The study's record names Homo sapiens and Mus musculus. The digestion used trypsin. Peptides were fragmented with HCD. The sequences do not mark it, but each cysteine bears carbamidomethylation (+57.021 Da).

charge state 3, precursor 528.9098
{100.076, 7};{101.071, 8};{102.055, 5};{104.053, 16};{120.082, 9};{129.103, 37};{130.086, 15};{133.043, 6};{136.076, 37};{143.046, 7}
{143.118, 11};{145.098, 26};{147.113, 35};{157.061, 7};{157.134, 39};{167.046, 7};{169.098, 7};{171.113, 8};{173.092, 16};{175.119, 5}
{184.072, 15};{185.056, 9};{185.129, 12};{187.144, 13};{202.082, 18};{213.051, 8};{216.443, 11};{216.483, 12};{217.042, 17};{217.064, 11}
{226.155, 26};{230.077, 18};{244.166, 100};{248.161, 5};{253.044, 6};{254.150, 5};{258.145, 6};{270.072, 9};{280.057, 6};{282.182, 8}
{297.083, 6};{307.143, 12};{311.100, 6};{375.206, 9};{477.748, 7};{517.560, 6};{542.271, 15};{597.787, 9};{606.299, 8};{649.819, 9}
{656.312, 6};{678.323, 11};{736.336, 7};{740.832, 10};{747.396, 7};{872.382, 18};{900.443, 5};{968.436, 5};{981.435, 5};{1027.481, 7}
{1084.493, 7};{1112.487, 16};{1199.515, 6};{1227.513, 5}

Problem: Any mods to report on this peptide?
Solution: Negative.

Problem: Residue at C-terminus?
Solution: That is lysine (K).

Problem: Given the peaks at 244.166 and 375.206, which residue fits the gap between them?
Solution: For a gap of 131.040, the match is methionine (M), with residue mass 131.040.

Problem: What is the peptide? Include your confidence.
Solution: NDGSQERPYYMPK
P(correct): 0.99

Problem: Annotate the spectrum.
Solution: 101.071: imm. Q; 102.055: imm. E; 104.053: imm. M; 129.103: y1-H2O; 130.086: y1-NH3; 136.076: imm. Y; 147.113: y1; 202.082: a2; 213.051: b2-NH3; 226.155: y2-H2O; 230.077: b2; 244.166: y2; 270.072: b3-NH3; 375.206: y3; 477.748: y7²⁺; 542.271: y8²⁺; 597.787: y9-NH3²⁺; 606.299: y9²⁺; 649.819: y10²⁺; 678.323: y11²⁺